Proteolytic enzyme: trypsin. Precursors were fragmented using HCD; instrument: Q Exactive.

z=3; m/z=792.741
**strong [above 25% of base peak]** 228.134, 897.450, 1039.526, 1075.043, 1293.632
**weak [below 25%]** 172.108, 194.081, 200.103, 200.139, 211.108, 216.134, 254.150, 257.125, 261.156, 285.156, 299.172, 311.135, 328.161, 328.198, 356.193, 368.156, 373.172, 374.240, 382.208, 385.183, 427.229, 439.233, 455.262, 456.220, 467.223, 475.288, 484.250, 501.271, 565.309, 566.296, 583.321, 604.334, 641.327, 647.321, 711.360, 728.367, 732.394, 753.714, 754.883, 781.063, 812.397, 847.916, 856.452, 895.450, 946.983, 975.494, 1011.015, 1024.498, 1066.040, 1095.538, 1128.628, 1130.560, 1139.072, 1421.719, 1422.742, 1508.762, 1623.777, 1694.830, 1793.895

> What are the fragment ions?
172.108 internal QA-CO, 200.103 internal QA, 200.139 a2, 211.108 b2-NH3, 216.134 internal SK, 228.134 b2, 257.125 internal QAG, 261.156 y2, 285.156 internal GAGV, 299.172 b3, 328.161 internal QAGA, 328.198 a4, 356.193 b4, 373.172 internal VADS, 374.240 y3, 427.229 b5, 467.223 b6-NH3, 475.288 y4, 484.250 b6, 565.309 b7-H2O, 566.296 b7-NH3, 583.321 b7, 604.334 y5, 647.321 y11++, 732.394 y6, 754.883 y13++, 812.397 y14++, 847.916 y15++, 895.450 y7, 897.450 y16++, 946.983 y17++, 975.494 y18++, 1011.015 y19++, 1024.498 y8, 1039.526 y20++, 1066.040 y21-H2O++, 1075.043 y21++, 1095.538 y9, 1130.560 y22-NH3++, 1139.072 y22++, 1293.632 y11, 1421.719 y12, 1508.762 y13, 1623.777 y14, 1694.830 y15, 1793.895 y16

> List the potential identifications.
VQAGAGVVADSKPTAEYQETLNK
Reliability: 99%

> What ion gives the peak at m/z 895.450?
m/z 895.450, ion y7, the last 7 residues (YQETLNK), charge 1+.

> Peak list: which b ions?
b2, b3, b4, b5, b6 and b7.

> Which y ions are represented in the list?
y2, y3, y4, y5, y6, y7, y8, y9, y11, y12, y13, y14, y15, y16, y17, y18, y19, y20, y21 and y22.

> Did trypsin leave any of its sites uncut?
No, none.